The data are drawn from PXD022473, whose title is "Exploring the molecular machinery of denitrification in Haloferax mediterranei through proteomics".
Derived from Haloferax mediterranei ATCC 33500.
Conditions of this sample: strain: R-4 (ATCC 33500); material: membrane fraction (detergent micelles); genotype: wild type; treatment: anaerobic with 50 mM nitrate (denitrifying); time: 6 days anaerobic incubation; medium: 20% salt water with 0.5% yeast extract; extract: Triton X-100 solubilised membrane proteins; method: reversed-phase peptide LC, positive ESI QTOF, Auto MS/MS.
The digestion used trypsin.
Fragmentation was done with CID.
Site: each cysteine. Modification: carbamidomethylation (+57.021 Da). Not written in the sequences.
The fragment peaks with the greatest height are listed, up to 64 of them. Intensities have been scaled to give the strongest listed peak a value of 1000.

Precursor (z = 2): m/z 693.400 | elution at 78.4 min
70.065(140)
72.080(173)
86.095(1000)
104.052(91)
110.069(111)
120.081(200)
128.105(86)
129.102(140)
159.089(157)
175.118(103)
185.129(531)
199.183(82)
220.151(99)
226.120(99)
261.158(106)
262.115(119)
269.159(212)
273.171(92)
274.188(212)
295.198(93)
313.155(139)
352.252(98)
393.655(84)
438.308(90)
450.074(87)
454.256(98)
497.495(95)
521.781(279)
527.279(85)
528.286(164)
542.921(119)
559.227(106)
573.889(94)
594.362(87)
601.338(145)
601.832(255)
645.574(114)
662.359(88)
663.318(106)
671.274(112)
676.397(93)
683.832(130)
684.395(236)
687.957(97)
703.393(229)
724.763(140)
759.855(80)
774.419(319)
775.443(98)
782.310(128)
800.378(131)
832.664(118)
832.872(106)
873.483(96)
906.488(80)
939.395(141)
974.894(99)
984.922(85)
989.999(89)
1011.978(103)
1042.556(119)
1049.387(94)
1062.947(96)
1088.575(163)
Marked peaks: {"72.08": "imm(V)", "86.10": "imm(L/I)", "159.09": "imm(W)", "175.12": "y1", "185.13": "b2", "528.29": "y4-NH3", "594.36": "b7-H2O", "601.34": "y12²⁺", "684.40": "p-H2O²⁺", "703.39": "y6", "774.42": "y7", "873.48": "y8", "1088.58": "y11"}
Peptide matches:
  ALLGGTVATGAIWR (very likely, 90%)
Mods: none
Formula: C63H104N18O17
Calculated mass: 1384.7827 Da
Explained intensity: 36%
Backbone bonds with an ion: 6 of 13
Protein match: Uncharacterized protein (HFX_1678, I3R574)
Protein positions: 36-49
Organism: Haloferax mediterranei
Precursor neutral mass: 1384.785 Da
Residues whose order the peaks leave open: A1-L2, G4-T6, T9-W13